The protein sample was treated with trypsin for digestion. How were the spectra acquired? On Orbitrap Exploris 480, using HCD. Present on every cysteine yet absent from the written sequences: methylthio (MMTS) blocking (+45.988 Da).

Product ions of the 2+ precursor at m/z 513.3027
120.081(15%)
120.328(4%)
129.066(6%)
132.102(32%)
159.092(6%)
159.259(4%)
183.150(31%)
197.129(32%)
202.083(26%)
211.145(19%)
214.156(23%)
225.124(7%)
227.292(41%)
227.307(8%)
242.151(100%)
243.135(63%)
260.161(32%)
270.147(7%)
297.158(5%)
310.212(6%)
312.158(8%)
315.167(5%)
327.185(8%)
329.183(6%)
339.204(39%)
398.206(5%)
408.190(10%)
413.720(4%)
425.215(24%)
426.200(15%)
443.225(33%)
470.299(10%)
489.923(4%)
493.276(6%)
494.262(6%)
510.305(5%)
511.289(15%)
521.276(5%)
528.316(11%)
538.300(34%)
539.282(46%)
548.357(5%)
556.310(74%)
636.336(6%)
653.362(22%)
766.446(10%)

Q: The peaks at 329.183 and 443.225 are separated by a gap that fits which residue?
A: Gap: 114.042 | Match: asparagine (N) | Residue mass: 114.043

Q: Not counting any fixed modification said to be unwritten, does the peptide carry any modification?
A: No, none.

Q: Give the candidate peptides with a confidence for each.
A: QISNIPIQL
Match confidence: high
Other possibilities: none

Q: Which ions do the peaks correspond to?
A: y1 at 132.102, int(IP-CO) at 183.150, int(SN) at 202.083, int(IP) at 211.145, a2 at 214.156, b2-NH3 at 225.124, b2 at 242.151, y2-NH3 at 243.135, y2 at 260.161, int(ISN-H2O) at 297.158, b3-NH3 at 312.158, int(ISN) at 315.167, b3 at 329.183, int(PIQ) at 339.204, b4-H2O at 425.215, b4-NH3 at 426.200, b4 at 443.225, y4 at 470.299, a5 at 528.316, b5-H2O at 538.300, b5-NH3 at 539.282, b5 at 556.310, b6-NH3 at 636.336, b6 at 653.362, b7 at 766.446